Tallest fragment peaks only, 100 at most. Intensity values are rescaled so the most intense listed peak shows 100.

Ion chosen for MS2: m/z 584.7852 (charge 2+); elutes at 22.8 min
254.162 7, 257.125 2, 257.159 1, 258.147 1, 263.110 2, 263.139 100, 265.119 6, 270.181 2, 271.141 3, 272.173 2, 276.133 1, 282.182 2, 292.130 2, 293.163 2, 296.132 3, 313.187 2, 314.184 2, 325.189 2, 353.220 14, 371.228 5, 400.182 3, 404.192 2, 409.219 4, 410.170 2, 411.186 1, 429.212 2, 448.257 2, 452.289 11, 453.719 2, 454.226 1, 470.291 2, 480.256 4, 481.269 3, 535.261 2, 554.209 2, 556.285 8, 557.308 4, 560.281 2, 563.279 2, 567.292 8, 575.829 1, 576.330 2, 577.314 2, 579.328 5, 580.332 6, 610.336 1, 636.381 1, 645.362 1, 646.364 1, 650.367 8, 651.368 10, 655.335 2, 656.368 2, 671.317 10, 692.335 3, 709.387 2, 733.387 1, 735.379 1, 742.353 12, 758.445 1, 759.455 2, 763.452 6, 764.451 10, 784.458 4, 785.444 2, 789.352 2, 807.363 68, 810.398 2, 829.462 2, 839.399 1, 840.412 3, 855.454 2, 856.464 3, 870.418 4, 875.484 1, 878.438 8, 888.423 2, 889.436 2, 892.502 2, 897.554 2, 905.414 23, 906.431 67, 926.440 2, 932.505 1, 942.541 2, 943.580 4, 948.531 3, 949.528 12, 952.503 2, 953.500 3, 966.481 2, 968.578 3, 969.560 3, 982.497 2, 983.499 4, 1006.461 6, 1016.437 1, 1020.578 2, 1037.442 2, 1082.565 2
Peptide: RPPPEDDVPF, very likely
Chemical formula: C53H77N13O17
Precursor mass error: -0.2 ppm
Share of listed intensity explained: 46%
Bond coverage: 5 of 9
Source protein: Exodeoxyribonuclease 7 small subunit (xseB, Q1D3G1)
Stretches of unproven order: R1-P2, P3-E5, P9-F10
Labelled peaks: y2 263.139, b2 254.162, b5 577.314, b6 692.335, b7 807.363, b8 906.431, b8(2+) 453.719, b5-NH3 560.281, b7-H2O 789.352, b8-H2O 888.423, a8 878.438, internal PPEDD 554.209

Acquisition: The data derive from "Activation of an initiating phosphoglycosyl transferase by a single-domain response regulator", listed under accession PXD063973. Organism(s): Myxococcus xanthus DK 1622. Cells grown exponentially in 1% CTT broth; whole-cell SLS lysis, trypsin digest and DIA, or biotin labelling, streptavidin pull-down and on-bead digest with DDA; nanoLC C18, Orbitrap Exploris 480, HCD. Experimental condition: strain: DK1622 background; material: cells. Digestion enzyme: trypsin. Instrument: Orbitrap Exploris 480; fragmentation: HCD.